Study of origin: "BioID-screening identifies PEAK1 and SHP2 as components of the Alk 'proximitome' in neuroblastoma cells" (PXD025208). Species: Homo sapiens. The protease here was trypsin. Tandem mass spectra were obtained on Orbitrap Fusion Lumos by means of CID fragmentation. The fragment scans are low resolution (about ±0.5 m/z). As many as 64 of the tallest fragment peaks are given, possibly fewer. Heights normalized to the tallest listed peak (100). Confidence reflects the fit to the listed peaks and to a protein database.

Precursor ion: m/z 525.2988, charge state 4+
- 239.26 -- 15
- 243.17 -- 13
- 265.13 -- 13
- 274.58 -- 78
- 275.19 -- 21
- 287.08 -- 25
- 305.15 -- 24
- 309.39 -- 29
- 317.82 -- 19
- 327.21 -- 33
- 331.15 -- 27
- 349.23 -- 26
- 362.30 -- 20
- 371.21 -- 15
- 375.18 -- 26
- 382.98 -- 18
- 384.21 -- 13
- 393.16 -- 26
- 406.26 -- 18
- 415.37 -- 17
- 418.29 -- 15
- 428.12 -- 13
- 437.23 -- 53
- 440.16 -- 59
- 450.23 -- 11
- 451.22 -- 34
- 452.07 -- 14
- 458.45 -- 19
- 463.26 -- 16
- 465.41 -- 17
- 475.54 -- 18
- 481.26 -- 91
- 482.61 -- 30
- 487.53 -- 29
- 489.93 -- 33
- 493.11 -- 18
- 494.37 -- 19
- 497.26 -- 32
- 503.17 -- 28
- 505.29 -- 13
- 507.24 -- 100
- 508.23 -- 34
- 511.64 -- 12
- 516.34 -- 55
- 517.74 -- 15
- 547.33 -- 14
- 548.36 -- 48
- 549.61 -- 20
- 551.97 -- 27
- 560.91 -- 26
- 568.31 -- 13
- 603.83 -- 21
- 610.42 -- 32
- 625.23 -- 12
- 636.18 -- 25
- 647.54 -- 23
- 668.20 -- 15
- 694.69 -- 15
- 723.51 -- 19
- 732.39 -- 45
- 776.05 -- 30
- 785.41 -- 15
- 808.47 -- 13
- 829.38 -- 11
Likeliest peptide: [TMTpro]-ISMQDVDLSLGSPK[TMTpro]
Confidence: almost certain
Mods: a TMTpro tag on the N-terminus and a TMTpro tag on K14
Chemical formula: C79[13C]14H158N18[15N]4O29S
Share of listed intensity explained: 20%
Cleavages seen: 10 of 13
Source protein: Neuroblast differentiation-associated protein AHNAK (AHNAK, Q09666)
Protein's organism: Homo sapiens
Measured neutral mass: 2097.166 Da
Residues whose order the peaks leave open: M3-Q4, L10-S12
Peak identities: [(451.22, "y1"), (548.36, "y2"), (560.91, "y8²⁺"), (610.42, "y9²⁺"), (668.20, "y10²⁺"), (418.29, "b1"), (505.29, "b2"), (547.33, "b7²⁺"), (603.83, "b8²⁺"), (647.54, "b9²⁺"), (776.05, "b12²⁺"), (732.39, "b11²⁺ or y11²⁺"), (452.07, "y1+i")]